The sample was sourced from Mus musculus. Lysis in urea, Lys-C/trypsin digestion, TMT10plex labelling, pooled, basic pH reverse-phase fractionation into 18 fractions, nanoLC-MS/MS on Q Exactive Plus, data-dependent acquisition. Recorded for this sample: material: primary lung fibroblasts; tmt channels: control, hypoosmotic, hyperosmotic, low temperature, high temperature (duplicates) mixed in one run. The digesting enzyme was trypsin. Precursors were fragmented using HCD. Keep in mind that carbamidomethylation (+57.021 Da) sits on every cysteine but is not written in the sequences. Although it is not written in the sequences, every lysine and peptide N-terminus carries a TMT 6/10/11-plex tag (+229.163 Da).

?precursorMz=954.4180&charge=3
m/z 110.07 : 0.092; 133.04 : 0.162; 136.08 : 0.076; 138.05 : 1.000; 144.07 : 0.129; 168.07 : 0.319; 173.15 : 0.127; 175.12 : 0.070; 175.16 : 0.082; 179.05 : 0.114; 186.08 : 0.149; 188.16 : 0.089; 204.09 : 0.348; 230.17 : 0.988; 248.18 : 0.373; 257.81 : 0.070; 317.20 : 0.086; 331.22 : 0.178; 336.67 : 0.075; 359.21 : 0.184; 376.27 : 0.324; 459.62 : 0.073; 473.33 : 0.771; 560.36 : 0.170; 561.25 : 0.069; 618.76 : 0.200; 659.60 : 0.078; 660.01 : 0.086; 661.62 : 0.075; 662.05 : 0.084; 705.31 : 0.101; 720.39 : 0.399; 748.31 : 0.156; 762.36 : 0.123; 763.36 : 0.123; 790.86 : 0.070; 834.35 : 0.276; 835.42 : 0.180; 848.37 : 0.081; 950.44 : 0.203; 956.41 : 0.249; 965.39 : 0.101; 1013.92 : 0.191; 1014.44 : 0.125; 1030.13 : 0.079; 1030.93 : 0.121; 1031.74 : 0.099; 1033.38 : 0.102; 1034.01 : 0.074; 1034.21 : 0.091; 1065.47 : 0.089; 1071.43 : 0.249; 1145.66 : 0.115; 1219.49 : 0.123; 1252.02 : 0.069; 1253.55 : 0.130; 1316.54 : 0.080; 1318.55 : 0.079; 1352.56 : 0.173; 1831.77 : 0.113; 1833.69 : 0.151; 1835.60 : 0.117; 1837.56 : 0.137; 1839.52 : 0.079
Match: EGCEEMRDVCISTDDDCSPK (confidence 0.99)
Modified residues: only the fixed ones; Chemical formula: C107[13C]8H187N29[15N]2O45S4; Theoretical neutral mass: 2860.2389 Da; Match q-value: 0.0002; Neutral mass: 2860.232 Da; Order taken from the database: G2-E4, V9-C10
Peak labels: 133.04 [imm. C(cam)]; 230.17 [intact tag]; 331.22 [a1]; 359.21 [b1]; 376.27 [y1]; 473.33 [y2]; 560.36 [y3]; 561.25 [b7++]; 618.76 [b8++]; 705.31 [b4]; 720.39 [y4]; 748.31 [b10++]; 834.35 [b5]; 835.42 [y5]; 848.37 [b12++]; 950.44 [y6]; 956.41 [b14++]; 965.39 [b6]; 1013.92 [b15++]; 1065.47 [y7]; 1071.43 [b16++]; 1219.49 [b8-NH3]; 1252.02 [y19++]; 1253.55 [y9]; 1318.55 [b9-NH3]